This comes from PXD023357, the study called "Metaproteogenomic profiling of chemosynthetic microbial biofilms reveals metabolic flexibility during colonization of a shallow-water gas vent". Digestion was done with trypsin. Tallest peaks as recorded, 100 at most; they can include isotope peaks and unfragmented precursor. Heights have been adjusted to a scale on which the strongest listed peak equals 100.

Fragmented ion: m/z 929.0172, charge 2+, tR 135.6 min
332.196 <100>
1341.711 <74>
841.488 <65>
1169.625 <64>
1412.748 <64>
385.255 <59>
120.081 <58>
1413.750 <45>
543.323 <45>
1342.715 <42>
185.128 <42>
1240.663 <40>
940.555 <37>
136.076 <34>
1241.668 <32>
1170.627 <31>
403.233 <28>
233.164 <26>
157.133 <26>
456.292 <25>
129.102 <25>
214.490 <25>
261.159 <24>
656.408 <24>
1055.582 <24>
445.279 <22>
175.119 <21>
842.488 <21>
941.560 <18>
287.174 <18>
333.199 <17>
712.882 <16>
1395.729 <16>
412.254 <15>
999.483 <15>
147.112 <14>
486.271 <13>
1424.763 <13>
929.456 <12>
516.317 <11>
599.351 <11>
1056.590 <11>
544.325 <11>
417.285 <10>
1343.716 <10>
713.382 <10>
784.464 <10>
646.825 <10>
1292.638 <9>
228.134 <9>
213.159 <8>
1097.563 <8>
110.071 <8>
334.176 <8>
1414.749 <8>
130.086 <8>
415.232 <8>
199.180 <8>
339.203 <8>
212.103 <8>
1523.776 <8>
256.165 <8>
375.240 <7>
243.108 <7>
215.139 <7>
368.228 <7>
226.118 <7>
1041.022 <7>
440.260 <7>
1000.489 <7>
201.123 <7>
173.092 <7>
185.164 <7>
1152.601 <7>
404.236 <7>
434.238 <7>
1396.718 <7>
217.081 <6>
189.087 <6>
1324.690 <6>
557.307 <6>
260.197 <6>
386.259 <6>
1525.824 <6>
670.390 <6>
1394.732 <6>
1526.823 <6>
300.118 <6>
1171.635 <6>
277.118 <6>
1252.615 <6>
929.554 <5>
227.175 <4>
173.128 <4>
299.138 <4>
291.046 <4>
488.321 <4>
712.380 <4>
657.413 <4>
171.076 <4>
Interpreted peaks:
175.119: y1
385.255: y3
456.292: y4
543.323: y5
656.408: y6
784.464: y7
841.488: y8
940.555: y9
1055.582: y10
1169.625: y11
1240.663: y12
1341.711: y13
1412.748: y14
1525.824: y15
185.128: b2
332.196: b3
445.279: b4
516.317: b5
368.228: y3-NH3
1152.601: y11-NH3
1324.690: y13-NH3
1394.732: y14-H2O
1395.729: y14-NH3
599.351: b6-H2O
670.390: b7-H2O
157.133: a2
417.285: a4
488.321: a5
173.092: int(AT)
173.128: int(IS-CO)
201.123: int(IS)
233.164: int(IF-CO)
261.159: int(IF)
120.081: Imm-F
333.199: b3 13C
386.259: y3 13C
544.325: y5 13C
657.413: y6 13C
842.488: y8 13C
941.560: y9 13C
1056.590: y10 13C
1170.627: y11 13C
1171.635: y11 13C2
1241.668: y12 13C
1342.715: y13 13C
1343.716: y13 13C2
1413.750: y14 13C
1414.749: y14 13C2
1526.823: y15 13C
Peptide candidates: {"AIFIATANDVGQISAPLR": "99%"}
Modified residues: none; Formula: C83H137N23O25; Precursor mass error: +2.3 ppm; Matched intensity: 71%; Cleavages seen: 15 of 17; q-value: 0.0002; Neutral mass: 1856.020 Da; Order not shown by the fragments: A1-I2, P16-L17